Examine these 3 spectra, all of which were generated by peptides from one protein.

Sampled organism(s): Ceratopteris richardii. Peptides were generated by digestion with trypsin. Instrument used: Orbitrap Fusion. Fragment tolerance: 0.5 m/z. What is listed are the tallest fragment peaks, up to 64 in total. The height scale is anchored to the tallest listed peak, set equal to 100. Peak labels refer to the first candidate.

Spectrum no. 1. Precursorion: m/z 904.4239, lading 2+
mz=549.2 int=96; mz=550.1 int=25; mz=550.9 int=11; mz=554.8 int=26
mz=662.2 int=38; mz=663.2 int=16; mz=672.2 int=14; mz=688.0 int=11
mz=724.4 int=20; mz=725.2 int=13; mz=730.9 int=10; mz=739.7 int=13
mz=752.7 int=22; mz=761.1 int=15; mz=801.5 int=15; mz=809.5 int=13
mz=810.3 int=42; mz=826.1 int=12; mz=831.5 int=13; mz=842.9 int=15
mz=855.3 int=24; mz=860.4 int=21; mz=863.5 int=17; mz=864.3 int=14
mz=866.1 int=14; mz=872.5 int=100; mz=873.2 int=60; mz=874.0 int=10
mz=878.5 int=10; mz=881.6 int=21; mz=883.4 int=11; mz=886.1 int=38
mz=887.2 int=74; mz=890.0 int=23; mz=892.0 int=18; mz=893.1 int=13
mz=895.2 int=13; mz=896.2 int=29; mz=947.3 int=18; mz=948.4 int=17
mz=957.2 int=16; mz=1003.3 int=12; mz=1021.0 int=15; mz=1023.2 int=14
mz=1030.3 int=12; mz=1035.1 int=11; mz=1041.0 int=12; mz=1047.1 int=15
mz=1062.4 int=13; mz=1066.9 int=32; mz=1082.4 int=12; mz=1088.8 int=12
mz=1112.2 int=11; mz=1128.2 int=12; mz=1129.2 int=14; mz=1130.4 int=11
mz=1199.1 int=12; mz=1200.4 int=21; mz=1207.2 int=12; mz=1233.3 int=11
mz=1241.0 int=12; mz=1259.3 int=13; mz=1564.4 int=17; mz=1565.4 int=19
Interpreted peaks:
y5 549.2
y6 +L 662.2
y7 +V 761.1
y8 +W 947.3
y9 +D 1062.4
y13^2 724.4
y14^2 +G 752.7
y15^2 +N 810.3
b9 1047.1
b11 +VL 1259.3
b14 +PAH 1564.4
b10-H2O 1128.2
b10-NH3 1129.2
parent-H2O^2 895.2
y5 M+1 550.1
y6 M+1 663.2
b10-NH3 M+1 1130.4
b14 M+1 1565.4
ID: (ac)-M(ox)NGPSSNDWVLPAHPK
Conf.: very high, 99%

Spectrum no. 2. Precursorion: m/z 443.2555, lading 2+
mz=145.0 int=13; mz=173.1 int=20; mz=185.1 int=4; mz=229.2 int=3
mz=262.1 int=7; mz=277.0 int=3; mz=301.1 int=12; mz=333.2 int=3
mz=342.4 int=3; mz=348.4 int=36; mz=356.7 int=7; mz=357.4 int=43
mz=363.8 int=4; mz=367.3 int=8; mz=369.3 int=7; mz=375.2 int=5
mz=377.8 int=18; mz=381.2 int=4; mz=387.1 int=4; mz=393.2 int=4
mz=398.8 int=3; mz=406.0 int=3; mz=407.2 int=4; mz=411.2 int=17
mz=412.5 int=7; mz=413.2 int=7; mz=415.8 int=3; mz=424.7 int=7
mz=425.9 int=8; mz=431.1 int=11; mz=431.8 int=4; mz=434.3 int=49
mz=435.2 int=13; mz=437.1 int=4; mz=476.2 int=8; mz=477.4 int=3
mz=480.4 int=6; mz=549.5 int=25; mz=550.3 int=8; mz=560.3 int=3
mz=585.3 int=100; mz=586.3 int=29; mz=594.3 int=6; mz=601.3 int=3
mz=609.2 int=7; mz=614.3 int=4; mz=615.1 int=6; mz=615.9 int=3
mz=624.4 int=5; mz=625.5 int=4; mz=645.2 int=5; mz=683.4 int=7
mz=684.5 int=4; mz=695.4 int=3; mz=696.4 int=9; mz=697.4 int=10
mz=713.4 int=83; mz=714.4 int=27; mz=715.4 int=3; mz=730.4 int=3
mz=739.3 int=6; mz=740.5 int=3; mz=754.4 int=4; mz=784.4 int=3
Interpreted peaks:
y2 +DK 262.1
y3 +L 375.2
y5 +PL 585.3
y6 +Q 713.4
y6^2 357.4
y7 +A 784.4
b2 +TA 173.1
b3 +Q 301.1
b6 +PLL 624.4
b7 +D 739.3
y6-H2O 695.4
y6-NH3 696.4
y6-H2O^2 348.4
b4-NH3 381.2
a2 145.0
parent-H2O^2 434.3
y5 M+1 586.3
y6 M+1 714.4
b7 M+1 740.5
ID: TAQPLLDK
Conf.: very high, 99%

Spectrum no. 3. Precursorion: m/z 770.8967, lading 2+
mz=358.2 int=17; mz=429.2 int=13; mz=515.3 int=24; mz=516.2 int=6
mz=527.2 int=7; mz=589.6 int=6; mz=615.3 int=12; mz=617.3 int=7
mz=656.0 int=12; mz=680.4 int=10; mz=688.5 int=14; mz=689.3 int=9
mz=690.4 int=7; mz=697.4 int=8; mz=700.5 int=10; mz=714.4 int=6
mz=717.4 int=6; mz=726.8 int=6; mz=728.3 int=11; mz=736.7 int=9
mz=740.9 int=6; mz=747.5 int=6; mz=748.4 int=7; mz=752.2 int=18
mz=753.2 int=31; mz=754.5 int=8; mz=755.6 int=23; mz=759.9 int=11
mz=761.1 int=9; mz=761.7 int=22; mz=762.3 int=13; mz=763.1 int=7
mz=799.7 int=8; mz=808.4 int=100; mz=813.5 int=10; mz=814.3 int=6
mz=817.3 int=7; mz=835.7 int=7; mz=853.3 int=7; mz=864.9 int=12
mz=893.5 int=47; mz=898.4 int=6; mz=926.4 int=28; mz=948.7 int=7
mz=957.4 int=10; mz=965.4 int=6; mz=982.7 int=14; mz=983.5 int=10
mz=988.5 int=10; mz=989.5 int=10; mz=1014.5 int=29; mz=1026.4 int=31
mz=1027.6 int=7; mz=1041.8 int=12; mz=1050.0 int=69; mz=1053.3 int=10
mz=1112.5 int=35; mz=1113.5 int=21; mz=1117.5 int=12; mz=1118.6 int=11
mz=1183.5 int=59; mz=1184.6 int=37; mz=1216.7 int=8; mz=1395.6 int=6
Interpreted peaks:
y3 +PNK 358.2
y4 +A 429.2
y6 +GE 615.3
y7 +L 728.3
y10 +AQV 1026.4
b4 515.3
b6 +AQ 714.4
b7 +V 813.5
b8 +L 926.4
b10 +GE 1112.5
b11 +A 1183.5
b6-NH3 697.4
b9-H2O 965.4
a8 898.4
parent-H2O^2 761.7
b4 M+1 516.2
b7 M+1 814.3
y10 M+1 1027.6
b10 M+1 1113.5
b11 M+1 1184.6
ID: RGWDAQVLGEAPNK
Conf.: very high, 99%

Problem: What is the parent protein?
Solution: phosphoglycerate mutase (2,3-diphosphoglycerate-independent) (KP509_03G047400, A0A8T2V3S1).

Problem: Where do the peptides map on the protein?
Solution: MNGPSSNDWVLPAHPK (1-16), RGWDAQVLGEAPNK (224-237), TAQPLLDK (487-494).

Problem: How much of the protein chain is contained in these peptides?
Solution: covered=38; length=562 residues; coverage=7%